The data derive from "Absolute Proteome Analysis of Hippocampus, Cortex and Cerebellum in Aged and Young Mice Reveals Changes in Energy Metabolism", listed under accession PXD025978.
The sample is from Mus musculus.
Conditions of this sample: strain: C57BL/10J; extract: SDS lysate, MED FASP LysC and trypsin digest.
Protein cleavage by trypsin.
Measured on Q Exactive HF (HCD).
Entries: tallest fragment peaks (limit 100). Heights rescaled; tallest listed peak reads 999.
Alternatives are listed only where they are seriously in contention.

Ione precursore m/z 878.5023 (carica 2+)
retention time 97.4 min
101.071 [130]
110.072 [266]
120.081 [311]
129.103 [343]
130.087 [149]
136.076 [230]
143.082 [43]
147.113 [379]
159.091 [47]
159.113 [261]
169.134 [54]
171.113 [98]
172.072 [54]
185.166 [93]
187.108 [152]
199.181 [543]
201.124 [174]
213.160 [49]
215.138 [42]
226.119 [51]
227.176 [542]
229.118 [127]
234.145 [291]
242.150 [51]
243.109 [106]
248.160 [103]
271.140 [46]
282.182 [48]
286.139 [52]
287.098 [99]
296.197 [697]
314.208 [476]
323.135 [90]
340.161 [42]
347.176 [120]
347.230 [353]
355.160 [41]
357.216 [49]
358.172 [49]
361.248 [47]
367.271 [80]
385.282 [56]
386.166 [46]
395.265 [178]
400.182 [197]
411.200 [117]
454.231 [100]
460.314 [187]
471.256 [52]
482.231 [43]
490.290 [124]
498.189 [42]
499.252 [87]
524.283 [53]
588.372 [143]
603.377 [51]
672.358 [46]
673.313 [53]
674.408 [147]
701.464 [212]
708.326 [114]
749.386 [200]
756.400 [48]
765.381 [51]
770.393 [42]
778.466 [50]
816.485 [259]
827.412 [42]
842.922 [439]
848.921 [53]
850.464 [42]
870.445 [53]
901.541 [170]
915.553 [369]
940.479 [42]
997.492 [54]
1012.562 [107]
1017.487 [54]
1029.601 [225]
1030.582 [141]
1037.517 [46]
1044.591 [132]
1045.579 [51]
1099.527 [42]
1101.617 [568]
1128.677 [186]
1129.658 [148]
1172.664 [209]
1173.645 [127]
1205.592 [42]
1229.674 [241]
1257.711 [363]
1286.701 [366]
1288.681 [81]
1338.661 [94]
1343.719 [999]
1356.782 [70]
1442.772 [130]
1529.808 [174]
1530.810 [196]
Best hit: ILSVGGGAGEVDLQILSK
Confidence in the match: very strong
Also possible: none close
PTMs: none | Formula: C77H134N20O26 | Calculated monoisotopic mass: 1754.9778 Da | Error: +7.0 ppm | Cleavages seen: 15 of 17 | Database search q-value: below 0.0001 | Protein's organism: Mus musculus
Interpreted peaks: 101.07 is Imm-Q, 129.10 is y1-H2O+, 130.09 is y1-NH3+, 147.11 is y1+, 159.11 is internal-SV-CO, 172.07 is internal-GGG, 187.11 is internal-SV, 199.18 is a2+, 201.12 is internal-LS, 227.18 is b2+, 229.12 is internal-EV, 234.15 is y2+, 242.15 is internal-LQ, 243.11 is internal-GGGA, 271.14 is internal-VGGG, 286.14 is internal-GEV, 296.20 is b3-H2O+, 314.21 is b3+, 347.23 is y3+, 357.22 is internal-LSVG, 395.27 is b4-H2O+, 460.31 is y4+, 588.37 is y5+, 672.36 is y14++, 816.49 is y7+, 915.55 is y8+, 1044.59 is y9+, 1101.62 is y10+, 1172.66 is y11+, 1229.67 is y12+, 1286.70 is y13+, 1343.72 is y14+, 1529.81 is y16+, 1530.81 is y16+ 13C